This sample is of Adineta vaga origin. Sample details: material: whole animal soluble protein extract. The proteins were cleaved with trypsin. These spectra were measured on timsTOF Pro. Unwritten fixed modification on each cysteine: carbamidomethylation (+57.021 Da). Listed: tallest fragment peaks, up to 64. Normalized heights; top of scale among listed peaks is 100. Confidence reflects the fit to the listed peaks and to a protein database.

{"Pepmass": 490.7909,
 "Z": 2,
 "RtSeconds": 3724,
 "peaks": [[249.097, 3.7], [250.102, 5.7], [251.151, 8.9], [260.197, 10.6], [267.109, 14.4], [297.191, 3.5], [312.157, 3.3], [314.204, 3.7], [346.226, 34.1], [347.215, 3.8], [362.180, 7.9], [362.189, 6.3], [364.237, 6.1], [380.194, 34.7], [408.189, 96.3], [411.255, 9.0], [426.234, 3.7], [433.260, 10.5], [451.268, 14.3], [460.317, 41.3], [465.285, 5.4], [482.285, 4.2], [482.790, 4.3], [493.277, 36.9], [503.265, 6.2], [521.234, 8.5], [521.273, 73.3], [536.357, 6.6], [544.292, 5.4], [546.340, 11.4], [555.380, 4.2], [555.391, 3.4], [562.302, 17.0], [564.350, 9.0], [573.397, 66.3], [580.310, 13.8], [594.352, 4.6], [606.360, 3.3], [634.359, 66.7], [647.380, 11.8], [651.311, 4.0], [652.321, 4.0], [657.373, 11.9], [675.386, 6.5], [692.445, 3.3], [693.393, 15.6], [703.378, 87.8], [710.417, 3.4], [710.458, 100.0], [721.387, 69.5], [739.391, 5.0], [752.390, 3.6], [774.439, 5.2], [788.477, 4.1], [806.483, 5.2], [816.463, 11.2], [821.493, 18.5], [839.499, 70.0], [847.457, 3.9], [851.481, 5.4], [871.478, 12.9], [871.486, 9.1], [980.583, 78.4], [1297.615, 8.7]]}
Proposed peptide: [+42.0106]-VEHLLSIK
Confidence: 50%
Also possible: [+42.0106]-VEHLISLK (prob. 50%)
Precursor neutral mass: 979.567 Da
Marked peaks for the leading candidate:
  249.10 int(EH-H2O)
  251.15 int(HL)
  260.20 y2
  267.11 int(EH)
  347.22 y6-NH3++
  364.24 int(HLL)
  380.19 a3
  408.19 b3
  451.27 int(HLLS)
  460.32 y4
  482.29 precursor-NH3++
  482.79 precursor-NH3++ M+1
  493.28 a4
  503.27 b4-H2O
  521.27 b4
  555.39 y5-H2O
  573.40 y5
  606.36 a5
  634.36 b5
  692.45 y6-H2O
  693.39 a6
  703.38 b6-H2O
  710.46 y6
  721.39 b6
  816.46 b7-H2O
  821.49 y7-H2O
  839.50 y7
  980.58 precursor